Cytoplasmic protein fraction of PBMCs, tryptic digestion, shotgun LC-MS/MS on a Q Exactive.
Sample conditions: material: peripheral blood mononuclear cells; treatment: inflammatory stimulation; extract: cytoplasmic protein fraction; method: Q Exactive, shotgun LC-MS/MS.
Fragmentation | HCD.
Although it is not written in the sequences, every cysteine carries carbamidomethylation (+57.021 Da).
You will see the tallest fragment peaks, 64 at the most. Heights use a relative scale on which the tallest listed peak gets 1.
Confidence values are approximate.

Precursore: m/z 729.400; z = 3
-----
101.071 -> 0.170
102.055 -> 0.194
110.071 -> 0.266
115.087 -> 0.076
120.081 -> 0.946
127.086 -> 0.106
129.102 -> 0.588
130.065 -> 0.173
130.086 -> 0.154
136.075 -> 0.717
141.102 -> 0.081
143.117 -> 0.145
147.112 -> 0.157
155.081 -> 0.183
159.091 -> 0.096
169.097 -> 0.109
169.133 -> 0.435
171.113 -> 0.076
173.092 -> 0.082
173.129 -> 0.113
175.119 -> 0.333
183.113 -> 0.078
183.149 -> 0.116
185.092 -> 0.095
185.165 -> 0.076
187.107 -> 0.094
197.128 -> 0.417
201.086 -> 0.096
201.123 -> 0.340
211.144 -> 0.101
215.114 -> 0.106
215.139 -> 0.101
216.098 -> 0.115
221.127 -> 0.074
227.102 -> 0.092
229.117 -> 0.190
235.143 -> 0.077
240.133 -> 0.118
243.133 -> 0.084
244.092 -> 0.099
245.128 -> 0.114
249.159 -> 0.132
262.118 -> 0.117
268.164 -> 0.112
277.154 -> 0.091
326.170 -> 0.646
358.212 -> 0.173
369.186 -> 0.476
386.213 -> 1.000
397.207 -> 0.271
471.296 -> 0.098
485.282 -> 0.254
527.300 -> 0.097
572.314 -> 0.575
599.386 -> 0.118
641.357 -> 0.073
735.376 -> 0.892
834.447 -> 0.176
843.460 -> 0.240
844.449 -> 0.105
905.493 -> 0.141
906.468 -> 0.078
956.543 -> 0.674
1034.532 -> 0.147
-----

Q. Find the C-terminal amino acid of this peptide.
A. It is glycine (G).

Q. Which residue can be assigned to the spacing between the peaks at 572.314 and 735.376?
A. gap=163.062; residue=tyrosine (Y); residue mass=163.063

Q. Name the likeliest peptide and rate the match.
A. DLEKPFLLPVEAVYSVPGRG
Confidence: firm, 99%
Next best: -

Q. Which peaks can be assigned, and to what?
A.
ion	m/z
imm E	102.055
imm F	120.081
PG-CO internal	127.086
imm Y	136.075
AV-CO internal	143.117
PG internal	155.081
SV-H2O internal	169.097
PV-CO internal	169.133
AV internal	171.113
EA-CO internal	173.092
LP-CO internal	183.149
SV internal	187.107
PV internal	197.128
EA internal	201.086
a2	201.123
LP internal	211.144
y2-NH3	215.114
LE-CO internal	215.139
b2	229.117
LE internal	243.133
PF internal	245.128
PVE internal	326.170
PFL internal	358.212
y4-NH3	369.186
y4	386.213
PVEA internal	397.207
PFLL internal	471.296
y5	485.282
b9^2+	527.300
y6	572.314
b11^2+	641.357
y7	735.376
y8	834.447
b7	843.460
b8	956.543
y10	1034.532

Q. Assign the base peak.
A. The m/z 386.213 peak is y4, meaning the last 4 residues (PGRG), charge 1+.